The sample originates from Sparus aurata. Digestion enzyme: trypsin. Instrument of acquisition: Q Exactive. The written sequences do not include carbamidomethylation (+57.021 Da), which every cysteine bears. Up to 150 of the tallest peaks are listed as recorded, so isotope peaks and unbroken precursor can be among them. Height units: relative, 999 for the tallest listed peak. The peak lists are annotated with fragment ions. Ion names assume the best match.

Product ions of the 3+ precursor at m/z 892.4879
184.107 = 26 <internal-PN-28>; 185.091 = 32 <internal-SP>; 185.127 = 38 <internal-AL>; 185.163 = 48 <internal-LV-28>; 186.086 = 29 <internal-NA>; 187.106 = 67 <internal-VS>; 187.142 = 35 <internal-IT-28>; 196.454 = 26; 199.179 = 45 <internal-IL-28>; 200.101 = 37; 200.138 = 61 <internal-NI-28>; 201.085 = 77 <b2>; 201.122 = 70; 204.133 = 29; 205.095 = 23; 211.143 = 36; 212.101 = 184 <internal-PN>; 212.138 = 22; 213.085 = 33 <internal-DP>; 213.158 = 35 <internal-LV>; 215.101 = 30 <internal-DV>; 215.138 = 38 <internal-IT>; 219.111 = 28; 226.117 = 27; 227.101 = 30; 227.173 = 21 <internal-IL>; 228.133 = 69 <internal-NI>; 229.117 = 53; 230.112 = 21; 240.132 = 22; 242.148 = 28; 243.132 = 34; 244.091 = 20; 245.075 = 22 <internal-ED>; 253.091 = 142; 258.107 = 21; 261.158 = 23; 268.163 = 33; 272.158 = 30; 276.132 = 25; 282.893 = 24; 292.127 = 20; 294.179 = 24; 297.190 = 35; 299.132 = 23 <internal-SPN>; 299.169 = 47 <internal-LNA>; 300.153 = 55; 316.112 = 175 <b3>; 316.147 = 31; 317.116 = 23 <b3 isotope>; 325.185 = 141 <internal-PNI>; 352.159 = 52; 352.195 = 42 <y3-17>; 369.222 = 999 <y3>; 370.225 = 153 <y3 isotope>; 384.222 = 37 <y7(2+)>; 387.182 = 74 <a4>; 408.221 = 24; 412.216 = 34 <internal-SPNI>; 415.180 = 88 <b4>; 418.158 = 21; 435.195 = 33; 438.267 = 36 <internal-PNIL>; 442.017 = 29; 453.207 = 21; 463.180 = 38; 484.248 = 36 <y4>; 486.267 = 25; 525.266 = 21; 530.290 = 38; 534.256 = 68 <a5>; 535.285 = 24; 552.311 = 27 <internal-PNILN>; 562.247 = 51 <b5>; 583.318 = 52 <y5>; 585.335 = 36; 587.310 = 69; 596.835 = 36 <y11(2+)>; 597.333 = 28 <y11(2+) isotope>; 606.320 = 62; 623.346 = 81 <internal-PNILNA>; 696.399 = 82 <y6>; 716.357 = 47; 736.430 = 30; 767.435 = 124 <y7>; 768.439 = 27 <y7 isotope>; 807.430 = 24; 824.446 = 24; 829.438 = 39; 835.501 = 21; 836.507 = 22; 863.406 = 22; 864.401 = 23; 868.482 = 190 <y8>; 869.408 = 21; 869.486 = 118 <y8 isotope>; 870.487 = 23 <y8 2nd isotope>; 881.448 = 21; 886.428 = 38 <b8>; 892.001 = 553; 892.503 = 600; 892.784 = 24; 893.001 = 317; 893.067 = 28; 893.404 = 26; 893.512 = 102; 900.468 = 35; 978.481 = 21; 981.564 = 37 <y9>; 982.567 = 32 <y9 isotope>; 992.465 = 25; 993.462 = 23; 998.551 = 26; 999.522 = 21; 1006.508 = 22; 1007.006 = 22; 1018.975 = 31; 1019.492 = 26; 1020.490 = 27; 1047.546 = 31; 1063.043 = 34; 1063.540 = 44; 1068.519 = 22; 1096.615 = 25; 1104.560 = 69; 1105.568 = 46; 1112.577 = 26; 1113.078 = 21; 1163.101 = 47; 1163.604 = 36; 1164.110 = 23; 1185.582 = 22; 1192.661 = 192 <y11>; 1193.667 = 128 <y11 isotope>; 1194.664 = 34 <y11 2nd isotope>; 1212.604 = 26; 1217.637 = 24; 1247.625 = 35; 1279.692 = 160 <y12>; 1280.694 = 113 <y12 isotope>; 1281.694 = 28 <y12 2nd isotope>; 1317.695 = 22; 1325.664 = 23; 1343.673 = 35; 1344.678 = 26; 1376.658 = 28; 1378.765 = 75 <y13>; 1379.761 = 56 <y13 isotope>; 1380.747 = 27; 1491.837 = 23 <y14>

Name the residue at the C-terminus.
The residue is arginine (R).

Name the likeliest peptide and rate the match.
AEDVFPNILNALVSPNITAIVDPPR (almost certain)

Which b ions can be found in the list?
b2, b3, b4, b5 and b8.